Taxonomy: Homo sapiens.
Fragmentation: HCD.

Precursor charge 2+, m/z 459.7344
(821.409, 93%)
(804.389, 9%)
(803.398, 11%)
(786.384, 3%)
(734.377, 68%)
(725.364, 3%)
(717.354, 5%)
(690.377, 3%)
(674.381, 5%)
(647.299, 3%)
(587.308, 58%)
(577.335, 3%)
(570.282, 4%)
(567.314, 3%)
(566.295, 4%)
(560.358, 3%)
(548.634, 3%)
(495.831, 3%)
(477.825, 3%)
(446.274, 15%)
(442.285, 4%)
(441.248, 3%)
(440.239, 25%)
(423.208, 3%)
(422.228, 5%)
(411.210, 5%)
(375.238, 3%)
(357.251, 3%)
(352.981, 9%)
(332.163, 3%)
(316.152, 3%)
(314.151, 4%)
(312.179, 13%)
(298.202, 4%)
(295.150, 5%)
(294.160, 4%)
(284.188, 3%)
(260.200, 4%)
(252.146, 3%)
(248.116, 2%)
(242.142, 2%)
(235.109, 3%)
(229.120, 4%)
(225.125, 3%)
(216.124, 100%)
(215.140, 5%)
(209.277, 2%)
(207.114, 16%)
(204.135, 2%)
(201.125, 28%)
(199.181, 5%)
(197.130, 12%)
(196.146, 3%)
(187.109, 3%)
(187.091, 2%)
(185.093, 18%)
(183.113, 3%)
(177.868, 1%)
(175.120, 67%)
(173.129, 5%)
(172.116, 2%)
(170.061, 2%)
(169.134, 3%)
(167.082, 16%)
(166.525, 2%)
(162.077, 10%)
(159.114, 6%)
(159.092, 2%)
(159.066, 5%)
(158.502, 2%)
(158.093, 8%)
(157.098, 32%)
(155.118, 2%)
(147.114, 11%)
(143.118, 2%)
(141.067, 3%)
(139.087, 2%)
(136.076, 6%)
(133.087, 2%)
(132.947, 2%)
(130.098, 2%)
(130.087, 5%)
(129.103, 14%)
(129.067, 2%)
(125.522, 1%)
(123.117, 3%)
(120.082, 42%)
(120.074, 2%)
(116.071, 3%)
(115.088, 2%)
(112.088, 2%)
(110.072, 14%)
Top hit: PSFFQHR 99%
Modifications: none
Chemical formula: C43H59N13O10
Calculated mass: 917.4508 Da
Protein: Transmembrane 9 superfamily member 3 (TM9SF3, Q9HD45)
Matched peaks:
ion	m/z
y1	175.120
y2	312.179
y3	440.239
y4	587.308
y4^2	294.160
y5	734.377
y6	821.409
y6^2	411.210
b2	185.093
b3	332.163
y1-NH3	158.093
y2-NH3	295.150
y3-H2O	422.228
y3-NH3	423.208
y4-NH3	570.282
y5-NH3	717.354
y6-H2O	803.398
y6-NH3	804.389
b2-H2O	167.082
b3-H2O	314.151
a2	157.098
int SF-CO	207.114
int SF	235.109
imm. H	110.072
imm. R-NH3	112.088
imm. F	120.082